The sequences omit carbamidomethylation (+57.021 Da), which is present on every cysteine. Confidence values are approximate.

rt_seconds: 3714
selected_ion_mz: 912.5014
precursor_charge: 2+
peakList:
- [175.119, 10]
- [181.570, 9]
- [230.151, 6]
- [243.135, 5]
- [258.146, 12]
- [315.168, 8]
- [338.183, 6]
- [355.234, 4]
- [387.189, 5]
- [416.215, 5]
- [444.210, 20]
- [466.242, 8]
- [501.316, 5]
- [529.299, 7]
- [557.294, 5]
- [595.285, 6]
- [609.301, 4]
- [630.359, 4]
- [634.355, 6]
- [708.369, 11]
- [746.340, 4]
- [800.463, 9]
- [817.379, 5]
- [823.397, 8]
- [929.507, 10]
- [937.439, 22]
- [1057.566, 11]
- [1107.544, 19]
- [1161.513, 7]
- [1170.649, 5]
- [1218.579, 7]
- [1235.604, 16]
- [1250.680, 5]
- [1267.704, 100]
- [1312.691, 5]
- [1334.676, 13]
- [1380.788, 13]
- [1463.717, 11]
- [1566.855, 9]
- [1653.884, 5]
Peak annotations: 175.119 = y1 | 230.151 = a2 | 243.135 = int EL | 258.146 = b2 | 315.168 = b3 | 387.189 = int SGEL | 416.215 = a4 | 444.210 = b4 | 501.316 = y4 | 529.299 = a5 | 557.294 = b5 | 630.359 = y5 | 634.355 = y10++ | 800.463 = y6 | 929.507 = y7 | 1057.566 = y8 | 1170.649 = y9 | 1250.680 = y10-NH3 | 1267.704 = y10 | 1380.788 = y11 | 1566.855 = y13 | 1653.884 = y14
Candidate: K(+42.01)SGELPLQEK(+42.01)ENLVR
Estimated confidence: fairly high, 90%
Modifications: acetylation on K1 and acetylation on K10
Elemental formula: C79H134N22O27
Theoretical neutral mass: 1822.9789 Da
Error: +5.1 ppm
Explained intensity: 62%
Residues the ladder does not order: N12-V14

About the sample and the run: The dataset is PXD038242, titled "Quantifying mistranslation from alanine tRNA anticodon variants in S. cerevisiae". The sample derives from Saccharomyces cerevisiae. Bead-beating lysis, reduction/alkylation, LysC digestion (or Sulfo-NHS acetylation plus trypsin for Lys variants), C18 stage-tip desalting; C18 nanoLC 95-min gradient, Orbitrap Eclipse data-dependent HCD MS/MS. Experimental condition: material: cells; medium: medium lacking leucine and uracil. Proteolysis: trypsin. MS2 spectra: HCD, acquired on Orbitrap Eclipse.